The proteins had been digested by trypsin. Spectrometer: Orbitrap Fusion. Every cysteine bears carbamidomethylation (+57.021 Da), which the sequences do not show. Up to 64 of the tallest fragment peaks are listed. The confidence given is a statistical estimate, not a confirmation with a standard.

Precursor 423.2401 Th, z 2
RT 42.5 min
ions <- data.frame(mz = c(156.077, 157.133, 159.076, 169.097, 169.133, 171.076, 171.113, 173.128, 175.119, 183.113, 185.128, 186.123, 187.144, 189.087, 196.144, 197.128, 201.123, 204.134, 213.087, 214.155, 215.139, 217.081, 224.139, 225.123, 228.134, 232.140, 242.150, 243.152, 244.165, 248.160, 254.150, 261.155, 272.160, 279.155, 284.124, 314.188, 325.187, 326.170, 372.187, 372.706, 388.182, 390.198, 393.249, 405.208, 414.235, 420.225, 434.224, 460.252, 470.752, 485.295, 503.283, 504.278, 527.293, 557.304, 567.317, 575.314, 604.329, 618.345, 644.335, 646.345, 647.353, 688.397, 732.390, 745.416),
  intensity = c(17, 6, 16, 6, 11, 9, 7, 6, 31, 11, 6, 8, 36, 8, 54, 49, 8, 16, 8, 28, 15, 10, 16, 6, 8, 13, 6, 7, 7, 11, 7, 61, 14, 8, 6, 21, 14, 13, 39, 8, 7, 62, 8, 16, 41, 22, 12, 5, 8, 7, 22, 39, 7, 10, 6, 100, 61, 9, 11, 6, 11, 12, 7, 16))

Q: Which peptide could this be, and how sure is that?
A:
1. QITIEGGK (almost certain)

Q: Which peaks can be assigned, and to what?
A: y2-H2O at 186.123, y2 at 204.134, a2 at 214.155, b2-H2O at 224.139, b2-NH3 at 225.123, b2 at 242.150, y3 at 261.155, b3-H2O at 325.187, b3-NH3 at 326.170, y4-H2O at 372.187, y4 at 390.198, precursor-H2O++ at 414.235, y5 at 503.283, b5-H2O at 567.317, y6 at 604.329

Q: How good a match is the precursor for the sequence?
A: Taking 423.2400 as the calculated m/z, the error equals +0.3 ppm.

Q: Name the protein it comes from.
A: Branched-chain amino acid ABC transporter, periplasmic substrate-binding protein (SPO1939, Q5LS31, Ruegeria pomeroyi), residues 383 to 390.

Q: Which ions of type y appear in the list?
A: y2, y3, y4, y5 and y6.

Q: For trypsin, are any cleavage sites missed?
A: No, none.